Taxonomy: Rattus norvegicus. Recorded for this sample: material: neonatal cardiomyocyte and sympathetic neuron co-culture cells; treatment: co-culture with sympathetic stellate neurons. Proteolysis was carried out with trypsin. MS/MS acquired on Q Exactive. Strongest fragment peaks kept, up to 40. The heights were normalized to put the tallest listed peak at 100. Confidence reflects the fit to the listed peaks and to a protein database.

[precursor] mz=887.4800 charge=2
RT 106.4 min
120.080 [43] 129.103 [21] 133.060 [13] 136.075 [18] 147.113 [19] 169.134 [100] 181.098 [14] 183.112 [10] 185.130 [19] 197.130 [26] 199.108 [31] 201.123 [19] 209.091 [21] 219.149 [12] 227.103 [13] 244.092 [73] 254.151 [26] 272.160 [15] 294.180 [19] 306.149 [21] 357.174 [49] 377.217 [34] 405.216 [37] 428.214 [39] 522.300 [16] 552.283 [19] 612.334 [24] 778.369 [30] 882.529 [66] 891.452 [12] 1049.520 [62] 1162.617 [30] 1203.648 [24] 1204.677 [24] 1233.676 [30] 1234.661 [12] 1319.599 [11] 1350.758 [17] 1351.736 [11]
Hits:
* DQLALAIGTLGENMSLK (confidence 90%)
Modified residues: none | Chemical formula: C76H132N20O26S | Calculated mass: 1772.9342 Da | Precursor mass error: +6.3 ppm | Share of listed intensity explained: 37% | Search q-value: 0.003 | Source protein: Elongation factor Ts, mitochondrial (Tsfm, Q9QYU2) | Position in protein: 183-199 | Species: Rattus norvegicus | Observed mass: 1772.945 Da
Annotated peaks: {"y1": 147.113, "y7": 778.369, "y8": 891.452, "y10": 1049.520, "y11": 1162.617, "b2": 244.092, "b3": 357.174, "b4": 428.214, "b6": 612.334, "y1-18": 129.103, "int IGT-18": 254.151, "int IGT": 272.160}